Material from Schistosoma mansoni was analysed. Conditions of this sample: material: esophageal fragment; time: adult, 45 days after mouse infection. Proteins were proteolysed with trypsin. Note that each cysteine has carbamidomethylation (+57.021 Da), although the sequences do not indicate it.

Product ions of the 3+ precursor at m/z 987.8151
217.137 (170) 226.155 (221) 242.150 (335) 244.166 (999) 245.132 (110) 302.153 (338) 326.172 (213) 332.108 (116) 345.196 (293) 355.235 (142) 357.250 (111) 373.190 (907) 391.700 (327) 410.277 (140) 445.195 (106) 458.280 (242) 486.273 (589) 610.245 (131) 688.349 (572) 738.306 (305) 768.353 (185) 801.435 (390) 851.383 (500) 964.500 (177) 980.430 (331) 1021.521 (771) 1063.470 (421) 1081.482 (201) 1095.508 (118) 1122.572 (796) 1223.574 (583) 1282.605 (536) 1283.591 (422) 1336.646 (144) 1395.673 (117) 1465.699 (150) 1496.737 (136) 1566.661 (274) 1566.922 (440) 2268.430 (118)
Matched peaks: 244.166 -> y2 | 357.250 -> y3 | 688.349 -> y6 | 801.435 -> y7 | 964.500 -> y8 | 1021.521 -> y9 | 1122.572 -> y10 | 1282.605 -> y11 | 1395.673 -> y12 | 1496.737 -> y13 | 245.132 -> b2 | 302.153 -> b3 | 373.190 -> b4 | 486.273 -> b5 | 1095.508 -> b11 | 1223.574 -> b12 | 1336.646 -> b13 | 1465.699 -> b14 | 226.155 -> y2-H2O | 217.137 -> a2 | 345.196 -> a4 | 458.280 -> a5 | 242.150 -> int(QL) | 326.172 -> int(LPD) | 332.108 -> int(SDE) | 355.235 -> int(LGAL) | 445.195 -> int(ISDE) | 610.245 -> int(PDPNGE)
What it could be:
  MLGALPDPNGEQLETLCTGYISDELPK | very high
Matched intensity: 72%; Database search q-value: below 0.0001; Protein match: Cathepsin B-like cysteine proteinase (cb2, Q95PM1); Position in protein: 70-96; Species: Schistosoma mansoni